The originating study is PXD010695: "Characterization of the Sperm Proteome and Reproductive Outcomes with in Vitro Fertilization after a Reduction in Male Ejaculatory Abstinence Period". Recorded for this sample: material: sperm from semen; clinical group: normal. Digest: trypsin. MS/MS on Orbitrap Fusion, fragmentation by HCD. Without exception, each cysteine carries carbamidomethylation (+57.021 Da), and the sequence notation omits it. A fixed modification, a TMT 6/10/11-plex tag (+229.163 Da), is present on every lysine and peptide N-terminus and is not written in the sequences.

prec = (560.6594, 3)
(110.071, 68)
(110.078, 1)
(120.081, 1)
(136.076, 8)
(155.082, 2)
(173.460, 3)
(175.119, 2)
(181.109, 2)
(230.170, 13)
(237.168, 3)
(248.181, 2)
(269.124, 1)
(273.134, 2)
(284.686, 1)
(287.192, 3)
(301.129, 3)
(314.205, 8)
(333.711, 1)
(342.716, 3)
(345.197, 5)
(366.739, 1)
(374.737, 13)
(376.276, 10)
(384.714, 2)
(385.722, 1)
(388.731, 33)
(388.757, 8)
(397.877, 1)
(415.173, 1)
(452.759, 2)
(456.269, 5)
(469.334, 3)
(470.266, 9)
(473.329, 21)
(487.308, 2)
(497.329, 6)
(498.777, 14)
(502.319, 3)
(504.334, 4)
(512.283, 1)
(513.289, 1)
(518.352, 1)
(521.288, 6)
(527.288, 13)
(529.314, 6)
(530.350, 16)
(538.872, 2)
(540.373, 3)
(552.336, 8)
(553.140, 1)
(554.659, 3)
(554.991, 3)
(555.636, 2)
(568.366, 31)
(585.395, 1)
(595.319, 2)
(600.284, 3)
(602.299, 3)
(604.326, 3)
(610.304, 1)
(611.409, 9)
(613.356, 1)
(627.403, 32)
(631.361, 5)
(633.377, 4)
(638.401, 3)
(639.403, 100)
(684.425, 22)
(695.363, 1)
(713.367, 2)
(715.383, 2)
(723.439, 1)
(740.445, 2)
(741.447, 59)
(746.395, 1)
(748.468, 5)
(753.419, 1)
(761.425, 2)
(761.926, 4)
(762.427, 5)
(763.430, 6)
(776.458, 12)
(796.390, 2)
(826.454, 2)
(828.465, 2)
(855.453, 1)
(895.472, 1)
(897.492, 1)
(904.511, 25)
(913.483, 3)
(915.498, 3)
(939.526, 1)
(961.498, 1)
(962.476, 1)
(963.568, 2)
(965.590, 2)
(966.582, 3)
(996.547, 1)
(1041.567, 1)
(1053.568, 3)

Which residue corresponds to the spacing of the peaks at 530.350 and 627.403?
The observed gap, 97.053, agrees with the residue mass of proline (P), 97.053.

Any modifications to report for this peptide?
The answer is no.

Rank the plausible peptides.
* GPIAAHYGGPGPK 0.99

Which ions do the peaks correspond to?
110.071 -> imm. H, 136.076 -> imm. Y, 155.082 -> int(GP), 230.170 -> whole tag, 237.168 -> y2²⁺, 269.124 -> int(GGPG), 273.134 -> int(HY-CO), 287.192 -> b1, 301.129 -> int(HY), 314.205 -> y4²⁺, 342.716 -> y5²⁺, 376.276 -> y1, 388.731 -> b6²⁺, 415.173 -> int(HYGG), 452.759 -> y7²⁺, 469.334 -> a3, 470.266 -> b7²⁺, 473.329 -> y2, 497.329 -> b3, 498.777 -> b8²⁺, 521.288 -> y8²⁺, 527.288 -> b9²⁺, 530.350 -> y3, 540.373 -> a4, 554.659 -> precursor-H2O³⁺, 554.991 -> precursor-H2O³⁺ iso1, 568.366 -> b4, 595.319 -> b11-H2O²⁺, 604.326 -> b11²⁺, 611.409 -> a5, 627.403 -> y4, 639.403 -> b5, 684.425 -> y5, 741.447 -> y6, 748.468 -> a6, 776.458 -> b6, 904.511 -> y7, 939.526 -> b7, 996.547 -> b8, 1041.567 -> y8, 1053.568 -> b9

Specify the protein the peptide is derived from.
Ciliary microtubule associated protein 1B (CIMAP1B, A8MYP8), residues 17 to 29.

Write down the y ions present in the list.
y1, y2, y3, y4, y5, y6, y7 and y8.